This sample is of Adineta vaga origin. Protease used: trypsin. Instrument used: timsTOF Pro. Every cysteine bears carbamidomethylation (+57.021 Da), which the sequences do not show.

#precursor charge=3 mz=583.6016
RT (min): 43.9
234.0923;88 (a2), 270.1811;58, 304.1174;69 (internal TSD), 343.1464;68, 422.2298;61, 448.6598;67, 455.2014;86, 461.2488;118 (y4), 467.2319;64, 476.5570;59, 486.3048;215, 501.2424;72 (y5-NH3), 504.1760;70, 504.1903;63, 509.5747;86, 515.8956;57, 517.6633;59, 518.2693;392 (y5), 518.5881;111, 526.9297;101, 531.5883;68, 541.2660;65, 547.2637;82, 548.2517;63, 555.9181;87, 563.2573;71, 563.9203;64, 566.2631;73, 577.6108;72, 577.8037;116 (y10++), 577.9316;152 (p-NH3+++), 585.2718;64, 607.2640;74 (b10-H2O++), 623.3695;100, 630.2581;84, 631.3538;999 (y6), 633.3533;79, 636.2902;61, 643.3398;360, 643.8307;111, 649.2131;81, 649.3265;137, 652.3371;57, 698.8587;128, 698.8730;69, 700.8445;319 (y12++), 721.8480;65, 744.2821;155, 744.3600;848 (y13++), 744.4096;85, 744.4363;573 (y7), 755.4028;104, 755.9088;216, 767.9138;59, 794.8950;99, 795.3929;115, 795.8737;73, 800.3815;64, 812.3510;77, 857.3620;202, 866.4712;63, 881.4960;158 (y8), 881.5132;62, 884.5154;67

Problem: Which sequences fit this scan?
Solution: CTSDMCLHLLGGTQR
Match probability: 0.99

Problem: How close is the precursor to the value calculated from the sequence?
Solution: m/z calculated: 583.6007. Resulting error: +1.5 ppm.

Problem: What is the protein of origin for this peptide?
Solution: YjeF N-terminal domain-containing protein (EDS130_LOCUS17029, A0A815VA64, Adineta ricciae), residues 405 to 419; it is shared, with other genes numbering 5.

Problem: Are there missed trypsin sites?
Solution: No.

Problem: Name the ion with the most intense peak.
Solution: Assignment for m/z 631.3538: y6, i.e. the last 6 residues (LGGTQR), charge 1+.